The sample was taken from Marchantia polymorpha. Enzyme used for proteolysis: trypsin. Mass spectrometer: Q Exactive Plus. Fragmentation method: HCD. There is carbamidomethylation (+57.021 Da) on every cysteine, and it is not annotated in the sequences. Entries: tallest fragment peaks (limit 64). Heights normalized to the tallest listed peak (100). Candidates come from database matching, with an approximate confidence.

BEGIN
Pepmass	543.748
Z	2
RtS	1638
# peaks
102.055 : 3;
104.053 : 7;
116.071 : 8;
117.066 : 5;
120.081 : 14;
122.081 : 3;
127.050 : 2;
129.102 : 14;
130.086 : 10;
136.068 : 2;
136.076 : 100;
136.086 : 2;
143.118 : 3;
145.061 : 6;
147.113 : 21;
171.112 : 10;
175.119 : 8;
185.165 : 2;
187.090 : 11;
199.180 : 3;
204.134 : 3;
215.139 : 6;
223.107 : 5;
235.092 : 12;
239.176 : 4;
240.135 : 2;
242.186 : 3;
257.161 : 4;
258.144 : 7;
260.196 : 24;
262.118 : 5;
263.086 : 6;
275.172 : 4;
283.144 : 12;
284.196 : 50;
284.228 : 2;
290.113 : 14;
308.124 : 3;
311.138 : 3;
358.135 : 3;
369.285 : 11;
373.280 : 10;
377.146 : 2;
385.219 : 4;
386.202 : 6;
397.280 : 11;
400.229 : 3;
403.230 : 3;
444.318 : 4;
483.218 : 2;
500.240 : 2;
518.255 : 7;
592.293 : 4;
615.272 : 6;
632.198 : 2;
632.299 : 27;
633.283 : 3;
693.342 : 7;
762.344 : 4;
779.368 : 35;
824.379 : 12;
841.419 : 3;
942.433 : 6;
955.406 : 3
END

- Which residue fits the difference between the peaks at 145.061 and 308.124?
  The spacing comes out at 163.063. That corresponds to tyrosine (Y), residue mass 163.063.

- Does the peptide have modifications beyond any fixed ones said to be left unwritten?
  Modifications to report: none.

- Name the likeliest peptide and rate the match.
  1. GSYFNDQQK: 0.99

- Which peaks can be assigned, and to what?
  imm. Y = 136.076, y6 = 779.368, y5 = 632.299, y1 = 147.113, y1-H2O = 129.102, imm. F = 120.081, b3-H2O = 290.113, internal YF-CO = 283.144, y1-NH3 = 130.086, y2-NH3 = 258.144, y4 = 518.255, y7 = 942.433, y3-NH3 = 386.202, y5-NH3 = 615.272, b2 = 145.061, a2 = 117.066, internal FN = 262.118, y6-NH3 = 762.344, y2 = 275.172, y3-H2O = 385.219, y2-H2O = 257.161, internal YF = 311.138, y3 = 403.230, internal NDQ = 358.135, b3 = 308.124, internal FND = 377.146, b2-H2O = 127.050

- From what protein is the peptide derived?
  PROP1-like PPR domain-containing protein (AXG93_2891s1210, A0A176WLQ6), residues 87 to 95.